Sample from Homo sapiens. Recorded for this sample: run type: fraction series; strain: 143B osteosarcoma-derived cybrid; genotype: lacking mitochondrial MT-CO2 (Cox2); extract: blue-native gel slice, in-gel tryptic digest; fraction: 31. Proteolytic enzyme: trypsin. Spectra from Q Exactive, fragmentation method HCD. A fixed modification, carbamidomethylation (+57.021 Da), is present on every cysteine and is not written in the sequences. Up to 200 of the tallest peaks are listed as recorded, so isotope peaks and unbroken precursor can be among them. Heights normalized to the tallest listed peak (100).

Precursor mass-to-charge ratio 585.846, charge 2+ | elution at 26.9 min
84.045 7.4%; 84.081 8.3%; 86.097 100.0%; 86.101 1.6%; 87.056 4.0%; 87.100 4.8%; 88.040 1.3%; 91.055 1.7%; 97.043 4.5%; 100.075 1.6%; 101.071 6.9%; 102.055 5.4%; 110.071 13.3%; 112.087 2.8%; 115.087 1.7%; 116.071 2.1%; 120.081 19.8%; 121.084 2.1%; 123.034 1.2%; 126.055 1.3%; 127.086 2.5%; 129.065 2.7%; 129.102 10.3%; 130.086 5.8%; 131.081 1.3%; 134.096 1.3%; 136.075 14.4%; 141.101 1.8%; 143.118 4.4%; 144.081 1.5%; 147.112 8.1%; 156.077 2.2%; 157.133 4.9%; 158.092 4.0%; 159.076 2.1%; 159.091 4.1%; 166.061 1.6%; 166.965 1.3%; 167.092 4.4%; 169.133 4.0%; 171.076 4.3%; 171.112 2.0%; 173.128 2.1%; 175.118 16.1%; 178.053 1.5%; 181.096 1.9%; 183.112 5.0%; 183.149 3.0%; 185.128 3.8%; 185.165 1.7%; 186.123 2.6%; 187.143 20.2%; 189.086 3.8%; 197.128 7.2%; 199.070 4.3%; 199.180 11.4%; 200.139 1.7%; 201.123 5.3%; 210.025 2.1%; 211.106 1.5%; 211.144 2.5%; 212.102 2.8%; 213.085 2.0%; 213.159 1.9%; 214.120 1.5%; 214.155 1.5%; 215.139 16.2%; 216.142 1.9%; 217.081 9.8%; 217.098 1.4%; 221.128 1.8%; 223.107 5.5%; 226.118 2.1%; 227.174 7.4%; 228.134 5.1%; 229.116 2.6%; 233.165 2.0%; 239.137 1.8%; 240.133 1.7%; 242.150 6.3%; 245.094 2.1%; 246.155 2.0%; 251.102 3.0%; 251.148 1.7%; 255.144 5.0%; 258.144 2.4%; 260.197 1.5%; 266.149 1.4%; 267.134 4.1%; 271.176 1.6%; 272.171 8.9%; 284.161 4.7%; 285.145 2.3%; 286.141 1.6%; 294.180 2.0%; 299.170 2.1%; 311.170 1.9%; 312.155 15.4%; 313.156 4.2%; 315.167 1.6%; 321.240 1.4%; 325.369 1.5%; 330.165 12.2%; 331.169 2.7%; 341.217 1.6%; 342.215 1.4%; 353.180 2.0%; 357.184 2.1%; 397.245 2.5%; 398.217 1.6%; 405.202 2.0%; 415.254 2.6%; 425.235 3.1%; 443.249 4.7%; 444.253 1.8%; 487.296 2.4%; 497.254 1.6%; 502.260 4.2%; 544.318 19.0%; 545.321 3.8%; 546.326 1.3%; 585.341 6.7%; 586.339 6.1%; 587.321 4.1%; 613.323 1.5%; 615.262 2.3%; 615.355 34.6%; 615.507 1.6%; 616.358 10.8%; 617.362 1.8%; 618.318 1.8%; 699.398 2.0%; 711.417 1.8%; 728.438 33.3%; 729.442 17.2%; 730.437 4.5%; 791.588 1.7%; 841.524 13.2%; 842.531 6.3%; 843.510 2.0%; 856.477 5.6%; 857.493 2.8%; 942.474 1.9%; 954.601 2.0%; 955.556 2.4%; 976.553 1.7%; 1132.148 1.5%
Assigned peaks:
* 84.045 = Q-NH3 immonium
* 86.097 = L/I immonium
* 87.100 = L/I immonium 13C
* 88.040 = a1
* 101.071 = Q immonium
* 112.087 = R-NH3 immonium
* 129.065 = int AG
* 143.118 = int GL-CO
* 157.133 = int IA-CO
* 158.092 = y1-NH3
* 171.112 = int GL
* 175.118 = y1
* 185.128 = int IA
* 187.143 = int TL-CO
* 189.086 = a2
* 197.128 = int TL-H2O
* 199.070 = b2-H2O
* 199.180 = int LL-CO
* 214.155 = int LQ-CO
* 215.139 = int TL
* 216.142 = int TL 13C
* 217.081 = b2
* 227.174 = int LL
* 242.150 = int LQ
* 246.155 = y2
* 299.170 = int GLQ
* 312.155 = b3-H2O
* 313.156 = b3-H2O 13C
* 330.165 = b3
* 331.169 = b3 13C
* 357.184 = y3-NH3
* 415.254 = a4
* 425.235 = b4-H2O
* 443.249 = b4
* 444.253 = b4 13C
* 487.296 = y4
* 544.318 = y5
* 545.321 = y5 13C
* 546.326 = y5 13C2
* 615.355 = y6
* 616.358 = y6 13C
* 617.362 = y6 13C2
* 711.417 = y7-NH3
* 728.438 = y7
* 729.442 = y7 13C
* 841.524 = y8
* 842.531 = y8 13C
* 954.601 = y9
Leading candidate: N(deam)TLLIAGLQAR
How sure: very strong
Elemental formula: C51H91N15O16 | Theoretical neutral mass: 1169.6768 Da | Backbone bonds with an ion: 8 of 10 | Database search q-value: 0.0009 | Organism: Homo sapiens | Neutral mass: 1169.677 Da